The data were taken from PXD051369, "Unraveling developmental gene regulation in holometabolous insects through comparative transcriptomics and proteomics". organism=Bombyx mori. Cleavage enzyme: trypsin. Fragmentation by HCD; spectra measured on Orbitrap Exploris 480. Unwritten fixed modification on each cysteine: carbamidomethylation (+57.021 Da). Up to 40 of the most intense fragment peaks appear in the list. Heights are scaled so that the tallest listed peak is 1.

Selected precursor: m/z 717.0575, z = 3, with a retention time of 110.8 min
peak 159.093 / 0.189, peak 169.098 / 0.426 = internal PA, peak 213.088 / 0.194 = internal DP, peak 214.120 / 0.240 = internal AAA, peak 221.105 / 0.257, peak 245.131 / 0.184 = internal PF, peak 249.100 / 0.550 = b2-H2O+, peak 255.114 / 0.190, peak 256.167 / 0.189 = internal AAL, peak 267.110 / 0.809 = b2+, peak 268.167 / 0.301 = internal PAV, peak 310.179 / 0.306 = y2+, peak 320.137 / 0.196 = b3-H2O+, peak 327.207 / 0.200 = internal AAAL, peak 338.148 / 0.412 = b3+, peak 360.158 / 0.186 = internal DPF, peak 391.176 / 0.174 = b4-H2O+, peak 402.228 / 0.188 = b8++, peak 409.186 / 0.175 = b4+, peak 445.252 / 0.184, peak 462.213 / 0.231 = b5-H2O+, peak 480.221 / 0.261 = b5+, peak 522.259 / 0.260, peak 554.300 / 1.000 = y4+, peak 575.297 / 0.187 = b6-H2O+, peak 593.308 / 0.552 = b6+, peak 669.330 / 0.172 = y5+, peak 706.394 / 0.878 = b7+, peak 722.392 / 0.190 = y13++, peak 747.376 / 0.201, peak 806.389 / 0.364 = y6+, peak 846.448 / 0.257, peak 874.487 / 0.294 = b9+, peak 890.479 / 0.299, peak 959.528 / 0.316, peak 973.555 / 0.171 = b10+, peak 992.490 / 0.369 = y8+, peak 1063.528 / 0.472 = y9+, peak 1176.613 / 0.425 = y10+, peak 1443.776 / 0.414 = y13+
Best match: EHAAALLPAVLASVHDPFYK (prob. 99%)
Chemical formula: C101H153N25O27 | Monoisotopic mass: 2148.1368 Da | Matched intensity: 83% | Taxon: Bombyx mori | Order not shown by the fragments: E1-H2, S13-V14, P17-F18, Y19-K20